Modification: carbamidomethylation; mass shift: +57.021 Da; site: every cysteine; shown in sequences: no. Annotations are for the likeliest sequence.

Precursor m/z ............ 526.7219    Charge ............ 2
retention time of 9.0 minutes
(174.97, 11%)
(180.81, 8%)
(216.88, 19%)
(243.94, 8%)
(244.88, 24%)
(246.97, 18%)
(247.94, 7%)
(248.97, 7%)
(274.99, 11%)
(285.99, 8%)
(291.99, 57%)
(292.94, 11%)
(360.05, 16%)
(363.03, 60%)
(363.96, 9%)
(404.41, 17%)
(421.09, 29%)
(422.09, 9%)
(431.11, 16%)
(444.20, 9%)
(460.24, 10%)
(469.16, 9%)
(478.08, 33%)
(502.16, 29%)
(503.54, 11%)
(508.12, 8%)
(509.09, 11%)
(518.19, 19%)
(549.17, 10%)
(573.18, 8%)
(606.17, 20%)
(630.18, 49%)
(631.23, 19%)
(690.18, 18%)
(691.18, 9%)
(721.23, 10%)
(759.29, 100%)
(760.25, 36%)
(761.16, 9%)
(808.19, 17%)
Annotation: y1 at 174.97 | a2 at 216.88 | b2 at 244.88 | y3 at 363.03 | y3 isotope at 363.96 | y8(2+) at 469.16 | y4 at 478.08 | y5 at 606.17 | b6 at 690.18 | b6 isotope at 691.18 | y6 at 721.23 | y7 at 808.19
Peptide call: DESDKDGMR [0.99]
PTMs: none
Calculated monoisotopic mass: 1051.4240 Da
Bond coverage: 7 of 8
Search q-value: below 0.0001
Taxon: Escherichia coli
Measured neutral mass: 1051.429 Da

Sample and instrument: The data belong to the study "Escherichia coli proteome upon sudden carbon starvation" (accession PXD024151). The sample analysed here came from Escherichia coli. The study compares the proteome of Escherichia coli in exponential growth in LB with cells that were suddenly shifted to carbon-free M9 salts for 4 hours. Each condition has two biological replicates, analysed label-free. Sample details: material: cells. Digestion: trypsin. MS instrument: LTQ Orbitrap Elite | fragmentation: CID. Expect fragment mass errors of up to 0.5 m/z.